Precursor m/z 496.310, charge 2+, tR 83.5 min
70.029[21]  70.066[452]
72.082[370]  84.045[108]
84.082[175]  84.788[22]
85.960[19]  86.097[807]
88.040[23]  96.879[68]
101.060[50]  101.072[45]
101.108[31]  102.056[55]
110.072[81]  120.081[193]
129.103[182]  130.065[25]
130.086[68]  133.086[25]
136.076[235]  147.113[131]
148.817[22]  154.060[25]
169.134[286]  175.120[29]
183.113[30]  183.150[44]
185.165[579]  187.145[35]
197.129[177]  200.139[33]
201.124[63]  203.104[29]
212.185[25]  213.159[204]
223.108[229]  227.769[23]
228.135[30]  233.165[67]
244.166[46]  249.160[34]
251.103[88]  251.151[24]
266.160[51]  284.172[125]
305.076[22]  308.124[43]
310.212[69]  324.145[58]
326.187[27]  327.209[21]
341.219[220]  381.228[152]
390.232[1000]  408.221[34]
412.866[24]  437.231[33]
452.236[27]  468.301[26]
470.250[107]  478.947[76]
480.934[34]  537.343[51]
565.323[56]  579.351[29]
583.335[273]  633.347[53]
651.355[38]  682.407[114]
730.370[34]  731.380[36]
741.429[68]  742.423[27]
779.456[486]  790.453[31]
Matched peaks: y6²⁺ = 390.232 | imm. L/I = 86.097 | a2 = 185.165 | y6 = 779.456 | imm. P = 70.066 | imm. V = 72.082 | int. PV-CO = 169.134 | y4 = 583.335 | b2 = 213.159 | y1-H2O = 129.103 | int. PV = 197.129 | imm. K-NH3 = 84.082 | y1 = 147.113 | y2 = 284.172 | y5 = 682.407 | y3 = 470.250 | imm. H = 110.072 | b3 = 310.212 | y1-NH3 = 130.086 | int. WH = 324.145 | y4-H2O = 565.323 | int. PVIWH = 633.347 | y2-H2O = 266.160 | int. IWH = 437.231 | imm. K = 101.108
Assignment: VLPVIWHK
Assignment confidence: 99%
Modified residues: none; Chemical formula: C50H78N12O9; Calculated monoisotopic mass: 990.6015 Da; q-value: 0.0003; From protein: Essential nuclear protein 1 (ENP1, P38333); Position in protein: 412-419; Species: Saccharomyces cerevisiae; Observed mass: 990.605 Da

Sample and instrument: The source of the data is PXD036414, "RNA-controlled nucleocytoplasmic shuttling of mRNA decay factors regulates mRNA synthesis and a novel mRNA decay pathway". Taxonomy: Saccharomyces cerevisiae. The sample: treatment: anti-FLAG pull-down (bait Xrn1-FLAG); extract: SDS-PAGE in-gel tryptic digest. Enzymatic digestion was performed using trypsin. Which instrument and fragmentation? Q Exactive and HCD.